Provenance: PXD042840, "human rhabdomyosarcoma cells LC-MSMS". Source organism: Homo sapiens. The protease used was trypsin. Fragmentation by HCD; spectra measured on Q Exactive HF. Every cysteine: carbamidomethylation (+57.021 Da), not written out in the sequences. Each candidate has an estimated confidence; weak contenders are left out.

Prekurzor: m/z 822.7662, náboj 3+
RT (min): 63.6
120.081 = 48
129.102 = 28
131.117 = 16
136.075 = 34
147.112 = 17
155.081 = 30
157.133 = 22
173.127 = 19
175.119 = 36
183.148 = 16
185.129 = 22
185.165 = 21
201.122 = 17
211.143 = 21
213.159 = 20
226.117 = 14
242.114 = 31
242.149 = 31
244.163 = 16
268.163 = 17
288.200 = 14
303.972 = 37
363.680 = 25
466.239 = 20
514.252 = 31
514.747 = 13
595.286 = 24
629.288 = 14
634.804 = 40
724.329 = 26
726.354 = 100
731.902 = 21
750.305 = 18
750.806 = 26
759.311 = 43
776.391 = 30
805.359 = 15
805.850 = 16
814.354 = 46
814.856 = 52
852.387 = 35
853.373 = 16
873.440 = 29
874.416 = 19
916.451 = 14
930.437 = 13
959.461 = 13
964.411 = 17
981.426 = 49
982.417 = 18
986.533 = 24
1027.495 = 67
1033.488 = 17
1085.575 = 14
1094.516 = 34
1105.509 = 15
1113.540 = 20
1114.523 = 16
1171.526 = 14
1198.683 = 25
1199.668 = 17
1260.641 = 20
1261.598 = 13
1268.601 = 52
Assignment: IVPLPGPPGAEGLPGSPGFPGPQGDR (0.90)
Mods: none; Theoretical neutral mass: 2465.2703 Da; Error: +2.6 ppm; Share of listed intensity explained: 34%; Cleavages seen: 7 of 25; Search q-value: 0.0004; Taxon: Homo sapiens; Measured neutral mass: 2465.277 Da
Annotation: y(1) at 175.119 | y(7) at 726.354 | y(7)++ at 363.680 | y(9) at 930.437 | y(10) at 1027.495 | y(10)++ at 514.252 | y(11) at 1114.523 | y(13) at 1268.601 | y(13)++ at 634.804 | b(2) at 213.159 | b(13) at 1198.683 | a(2) at 185.165 | internal PGA at 226.117 | internal PGS at 242.114 | internal LPG at 268.163 | imm. F at 120.081
Further peaks fit a co-eluting peptide: LQQLFNHTMFILEQEEYQR, 3+, precursor 823.08. Ions: b(2) at 242.149 | y(3) at 466.239 | y(4) at 595.286 | y(5) at 724.329 | y(6) at 852.387 | y(7) at 981.426 | y(8) at 1094.516